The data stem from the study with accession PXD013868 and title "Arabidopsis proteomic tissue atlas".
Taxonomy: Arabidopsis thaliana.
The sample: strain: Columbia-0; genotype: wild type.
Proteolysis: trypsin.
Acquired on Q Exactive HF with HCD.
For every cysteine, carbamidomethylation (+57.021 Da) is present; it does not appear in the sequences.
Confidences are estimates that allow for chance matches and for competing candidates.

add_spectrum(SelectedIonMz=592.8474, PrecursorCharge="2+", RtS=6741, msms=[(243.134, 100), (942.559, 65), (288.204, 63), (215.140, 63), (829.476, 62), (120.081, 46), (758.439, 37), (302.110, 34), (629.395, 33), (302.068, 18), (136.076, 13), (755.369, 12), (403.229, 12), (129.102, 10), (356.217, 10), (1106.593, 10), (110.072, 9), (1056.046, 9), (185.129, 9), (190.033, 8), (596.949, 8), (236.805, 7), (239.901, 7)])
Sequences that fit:
1. LEIAELLDLR	near certain
PTMs: none | Elemental formula: C53H93N13O17 | Theoretical neutral mass: 1183.6812 Da | Share of listed intensity explained: 70% | Bond coverage: 6 of 9 | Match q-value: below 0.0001 | Measured neutral mass: 1183.680 Da | Order not shown by the fragments: L1-E2, L9-R10
Peak assignments: 243.134 [b2]; 942.559 [y8]; 288.204 [y2]; 215.140 [a2]; 829.476 [y7]; 758.439 [y6]; 629.395 [y5]; 403.229 [y3]; 356.217 [b3]; 185.129 [int IA]